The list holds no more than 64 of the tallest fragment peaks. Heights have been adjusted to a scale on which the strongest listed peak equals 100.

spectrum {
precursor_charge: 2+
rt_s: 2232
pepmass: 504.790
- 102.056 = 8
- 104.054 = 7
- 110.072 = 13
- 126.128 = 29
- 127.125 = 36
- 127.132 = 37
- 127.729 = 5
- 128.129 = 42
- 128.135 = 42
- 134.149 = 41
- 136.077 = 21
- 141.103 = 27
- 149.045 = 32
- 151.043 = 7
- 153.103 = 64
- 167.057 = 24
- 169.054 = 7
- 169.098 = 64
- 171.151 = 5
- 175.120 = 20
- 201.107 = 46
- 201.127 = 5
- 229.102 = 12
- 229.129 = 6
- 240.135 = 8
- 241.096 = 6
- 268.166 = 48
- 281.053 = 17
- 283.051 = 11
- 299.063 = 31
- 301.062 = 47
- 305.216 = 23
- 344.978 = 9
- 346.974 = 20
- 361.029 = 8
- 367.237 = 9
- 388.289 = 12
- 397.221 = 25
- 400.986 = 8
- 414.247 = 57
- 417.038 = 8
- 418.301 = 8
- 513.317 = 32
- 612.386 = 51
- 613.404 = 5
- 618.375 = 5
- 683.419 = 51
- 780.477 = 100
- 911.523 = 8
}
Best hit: PMPAVVPAAR, probability 99%
Modified residues: none | Cleavages seen: 7 of 9 | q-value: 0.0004 | Precursor neutral mass: 1007.565 Da | Termini: one end was not made by the enzyme
Labelled peaks: {"imm. M": 104.054, "y1": 175.120, "a2": 201.107, "b2": 229.102, "y2-NH3": 229.129, "int PAA": 240.135, "int PAV": 268.166, "int PAVV": 367.237, "y4-NH3": 397.221, "y4": 414.247, "y5": 513.317, "y6": 612.386, "y7": 683.419, "y8": 780.477, "y9": 911.523}

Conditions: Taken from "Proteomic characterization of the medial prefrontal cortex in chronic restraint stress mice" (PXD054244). Sampled organism(s): Mus musculus. Sample details: material: medial prefrontal cortex. Protein digestion was performed with trypsin. The experiment used Orbitrap Fusion Lumos as its mass spectrometer.